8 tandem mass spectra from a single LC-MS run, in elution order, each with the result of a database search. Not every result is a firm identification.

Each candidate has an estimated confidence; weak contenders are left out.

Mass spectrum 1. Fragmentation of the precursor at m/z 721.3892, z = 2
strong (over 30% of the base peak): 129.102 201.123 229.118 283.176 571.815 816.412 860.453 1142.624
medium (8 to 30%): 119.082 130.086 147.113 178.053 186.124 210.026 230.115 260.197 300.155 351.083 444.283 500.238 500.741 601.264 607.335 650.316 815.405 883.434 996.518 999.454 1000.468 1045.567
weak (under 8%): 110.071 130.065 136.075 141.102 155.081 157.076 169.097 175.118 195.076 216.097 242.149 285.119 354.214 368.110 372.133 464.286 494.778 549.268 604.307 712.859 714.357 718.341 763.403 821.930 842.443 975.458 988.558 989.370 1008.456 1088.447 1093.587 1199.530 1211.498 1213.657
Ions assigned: none
Interpretation: unassigned

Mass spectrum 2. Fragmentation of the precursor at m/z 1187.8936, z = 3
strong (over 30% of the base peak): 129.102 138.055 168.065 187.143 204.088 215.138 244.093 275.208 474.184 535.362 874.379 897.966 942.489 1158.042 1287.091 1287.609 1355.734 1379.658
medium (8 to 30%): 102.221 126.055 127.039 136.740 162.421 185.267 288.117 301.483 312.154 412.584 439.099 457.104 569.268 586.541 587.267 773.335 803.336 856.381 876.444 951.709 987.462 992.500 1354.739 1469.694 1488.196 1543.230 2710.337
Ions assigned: 129.102 y(1)-H2O, 187.143 a(2), 215.138 b(2), 244.093 internal DQ, 275.208 y(2), 288.117 internal TDA, 312.154 b(3)-H2O, 474.184 internal TDQE, 535.362 y(4), 587.267 b(5), 803.336 b(7), 856.381 b(8)-H2O, 874.379 b(8), 942.489 y(7), 987.462 b(9), 992.500 y(17)(2+), 1158.042 y(20)(2+), 1287.609 y(22)(2+), 1355.734 y(11), 1379.658 y(24)(2+), 1543.230 y(27)-H2O(2+)
Interpretation: LTDQETDAIMQDTDTSPDLDGN(+0.98)LKYEDFIKK at M+1, 0.60; alternatively LTDQETDAIMQDTDTSPDLDGNLKYEDFIKK at M+2, 0.20; alternatively LTDQETDAIMQ(+0.98)DTDTSPDLDGNLKYEDFIKK at M+1, 0.05
The extra dalton could be deamidation or an isotope peak.

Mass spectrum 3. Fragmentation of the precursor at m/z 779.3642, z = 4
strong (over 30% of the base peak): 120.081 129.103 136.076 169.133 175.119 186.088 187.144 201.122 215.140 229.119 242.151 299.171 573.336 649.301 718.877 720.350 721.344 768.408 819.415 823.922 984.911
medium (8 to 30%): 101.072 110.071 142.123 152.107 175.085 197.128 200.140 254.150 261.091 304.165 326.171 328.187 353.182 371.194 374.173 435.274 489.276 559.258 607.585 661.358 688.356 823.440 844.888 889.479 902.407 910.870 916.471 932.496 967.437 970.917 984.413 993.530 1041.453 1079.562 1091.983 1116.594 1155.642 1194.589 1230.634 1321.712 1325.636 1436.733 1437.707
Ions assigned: 110.071 imm. H, 120.081 imm. F, 175.119 y(1), 187.144 a(2), 197.128 b(2)-H2O, 215.140 b(2), 326.171 internal PVE, 489.276 y(4), 649.301 y(5), 720.350 y(6), 819.415 y(7), 932.496 y(8), 1079.562 y(9), 1194.589 y(10), 1325.636 y(11)
Interpretation: LTPVEFEKDDDTNFHMDFIVAC(+57.02)SNLR at M+1, 0.85; alternatively LTPVEFEKDDDTN(+0.98)FHMDFIVAC(+57.02)SNLR, 0.05
The extra dalton could be deamidation or an isotope peak.
Molecular formula: C136H205N35O45S2; Explained intensity: 31%; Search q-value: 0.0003; Stretches of unproven order: L1-T2, P3-H15, S23-L25

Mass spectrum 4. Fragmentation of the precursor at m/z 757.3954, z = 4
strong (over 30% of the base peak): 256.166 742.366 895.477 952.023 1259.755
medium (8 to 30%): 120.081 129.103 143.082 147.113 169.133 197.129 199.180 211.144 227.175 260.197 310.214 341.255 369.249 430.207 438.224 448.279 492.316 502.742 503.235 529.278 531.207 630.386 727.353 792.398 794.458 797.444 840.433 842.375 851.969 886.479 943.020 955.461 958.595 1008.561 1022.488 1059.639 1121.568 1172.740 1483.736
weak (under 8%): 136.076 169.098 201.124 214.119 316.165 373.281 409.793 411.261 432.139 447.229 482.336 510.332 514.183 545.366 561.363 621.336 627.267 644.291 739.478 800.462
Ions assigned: 120.081 imm. F, 129.103 y(1)-H2O, 147.113 y(1), 310.214 internal LPV, 316.165 internal PAF, 430.207 internal PAFN, 438.224 b(9)-H2O(2+), 447.229 b(9)(2+), 502.742 b(10)-H2O(2+), 503.235 b(10)-NH3(2+), 529.278 internal PAFNV, 621.336 b(6), 727.353 y(8), 742.366 y(15)(2+), 792.398 b(8), 840.433 y(17)(2+), 842.375 y(9), 955.461 y(10), 1022.488 b(10), 1121.568 b(11), 1483.736 y(15)
Interpretation: HIADLAGNTEVILPVPAFNVIN(+0.98)GGSHAGNK, 0.90
Molecular formula: C134H212N38O42; Explained intensity: 28%; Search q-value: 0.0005; Stretches of unproven order: H1-A6, G7-N8, P14-V15, P16-V20, G23-N29

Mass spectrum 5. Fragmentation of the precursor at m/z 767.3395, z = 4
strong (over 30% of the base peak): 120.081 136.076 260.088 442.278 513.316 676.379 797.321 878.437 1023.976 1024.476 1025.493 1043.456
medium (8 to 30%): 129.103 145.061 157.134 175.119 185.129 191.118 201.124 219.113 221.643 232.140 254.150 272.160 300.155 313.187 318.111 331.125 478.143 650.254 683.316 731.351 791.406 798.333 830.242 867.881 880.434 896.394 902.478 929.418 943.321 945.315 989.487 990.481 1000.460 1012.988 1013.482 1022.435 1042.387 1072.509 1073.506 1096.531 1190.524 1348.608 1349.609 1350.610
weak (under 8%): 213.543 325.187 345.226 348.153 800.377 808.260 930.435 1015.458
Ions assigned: 120.081 imm. F, 136.076 imm. Y, 145.061 b(2), 175.119 y(1), 191.118 internal AF-CO, 219.113 internal AF, 221.643 y(4)(2+), 232.140 y(2), 260.088 b(3), 300.155 internal ADL, 313.187 internal PSK, 318.111 internal MAD, 331.125 b(4), 345.226 y(3), 442.278 y(4), 478.143 internal DAC(+57.02)M, 513.316 y(5), 676.379 y(6), 791.406 y(7), 808.260 b(8), 867.881 y(15)(2+), 878.437 y(8), 1015.458 y(18)-NH3(2+), 1023.976 y(18)(2+), 1024.476 y(18)(2+) M+1, 1073.506 y(19)(2+)
Interpretation: SGDAC(+57.02)MADLVPSKPMC(+57.02)VEAFSDYAPLGR, carrying a sodium ion in place of a proton (+21.982 Da) at an undetermined site, 0.90

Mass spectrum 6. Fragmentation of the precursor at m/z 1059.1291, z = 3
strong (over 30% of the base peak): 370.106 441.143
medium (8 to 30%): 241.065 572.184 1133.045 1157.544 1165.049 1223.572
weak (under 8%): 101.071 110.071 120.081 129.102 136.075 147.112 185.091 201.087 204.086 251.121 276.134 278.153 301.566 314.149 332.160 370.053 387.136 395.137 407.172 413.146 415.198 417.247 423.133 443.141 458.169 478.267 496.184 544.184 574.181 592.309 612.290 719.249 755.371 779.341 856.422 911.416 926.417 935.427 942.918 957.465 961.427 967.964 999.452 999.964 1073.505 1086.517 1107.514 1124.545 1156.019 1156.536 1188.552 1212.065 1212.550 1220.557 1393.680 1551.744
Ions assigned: 101.071 imm. Q, 110.071 imm. H, 120.081 imm. F, 129.102 y(1)-H2O, 136.075 imm. Y, 147.112 y(1), 185.091 internal PS, 201.087 internal EA, 241.065 b(2), 276.134 internal FQ, 278.153 y(2), 314.149 internal PSF-H2O, 332.160 internal PSF, 370.106 b(3), 407.172 internal MFQ, 413.146 a(4), 423.133 b(4)-H2O, 441.143 b(4), 478.267 y(4), 572.184 b(5), 592.309 y(5), 612.290 y(10)(2+), 719.249 b(6), 755.371 y(6), 856.422 y(7), 942.918 y(17)(2+), 957.465 y(8), 999.452 y(18)(2+), 1086.517 y(9), 1107.514 y(20)-H2O(2+), 1133.045 y(21)-CH4SO(2+), 1156.019 y(21)-H2O(2+), 1156.536 y(21)-NH3(2+), 1165.049 y(21)(2+), 1220.557 y(22)-NH3(2+), 1223.572 y(10), 1393.680 y(12), 1551.744 y(14)
Interpretation: C(+39.99)PEAMFQPSFLGM(+15.99)ESAGIHETTYNSIMK, 0.70; alternatively something else, 0.30

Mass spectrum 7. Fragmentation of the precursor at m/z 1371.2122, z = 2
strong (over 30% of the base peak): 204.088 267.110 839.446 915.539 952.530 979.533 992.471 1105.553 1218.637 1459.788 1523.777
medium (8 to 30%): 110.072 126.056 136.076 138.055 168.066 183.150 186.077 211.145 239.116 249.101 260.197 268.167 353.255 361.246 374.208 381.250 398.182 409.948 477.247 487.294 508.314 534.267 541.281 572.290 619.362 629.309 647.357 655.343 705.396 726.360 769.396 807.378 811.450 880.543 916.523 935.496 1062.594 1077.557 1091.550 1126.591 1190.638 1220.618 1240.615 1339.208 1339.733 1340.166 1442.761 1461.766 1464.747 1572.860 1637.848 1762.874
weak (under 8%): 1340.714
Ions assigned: none
Interpretation: no confident match

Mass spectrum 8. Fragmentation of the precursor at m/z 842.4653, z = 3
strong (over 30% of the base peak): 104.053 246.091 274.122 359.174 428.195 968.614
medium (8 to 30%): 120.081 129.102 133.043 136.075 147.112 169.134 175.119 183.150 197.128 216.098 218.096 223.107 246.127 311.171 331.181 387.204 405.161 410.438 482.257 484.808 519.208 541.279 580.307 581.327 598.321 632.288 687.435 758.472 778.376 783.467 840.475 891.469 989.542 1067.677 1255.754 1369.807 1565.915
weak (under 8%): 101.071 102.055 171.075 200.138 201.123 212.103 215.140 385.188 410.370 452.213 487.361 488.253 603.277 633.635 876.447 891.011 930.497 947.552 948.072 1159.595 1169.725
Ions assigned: 102.055 imm. E, 104.053 imm. M, 129.102 y(1)-H2O, 133.043 imm. C(cam), 147.112 y(1), 169.134 internal PV-CO, 197.128 internal PV, 201.123 internal TV, 212.103 internal NP, 215.140 internal IT, 216.098 internal TN, 218.096 a(2), 246.091 b(2), 246.127 internal IC(+57.02)-CO, 274.122 internal IC(+57.02), 311.171 internal NPV, 331.181 a(3), 359.174 b(3), 387.204 internal IC(+57.02)I, 405.161 internal MIC(+57.02), 482.257 internal PIAAE, 484.808 y(9)(2+), 487.361 y(4), 488.253 internal C(+57.02)IIT, 519.208 b(4), 581.327 internal PIAAEV, 598.321 internal PVNSTV, 632.288 b(5), 687.435 y(6), 758.472 y(7), 783.467 y(15)(2+), 840.475 y(16)(2+), 891.011 y(17)(2+), 947.552 y(18)(2+), 968.614 y(9), 1067.677 y(10), 1255.754 y(12), 1369.807 y(13), 1565.915 y(15)
Interpretation: (+43.01)-AMIC(+57.02)IITNPVNSTVPIAAEVLKK, 0.85; alternatively something else, 0.15
Molecular formula: C111H193N29O33S2; Explained intensity: 74%; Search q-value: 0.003; Stretches of unproven order: A1-M2, P9-V10, S12-T13, P15-I16, A18-E19, V20-K22

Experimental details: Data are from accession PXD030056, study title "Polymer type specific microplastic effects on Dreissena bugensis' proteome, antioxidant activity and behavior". This sample is of Dreissena rostriformis bugensis origin. Experimental condition: material: digestive gland. Digestion was done with trypsin. Measured on Q Exactive HF-X.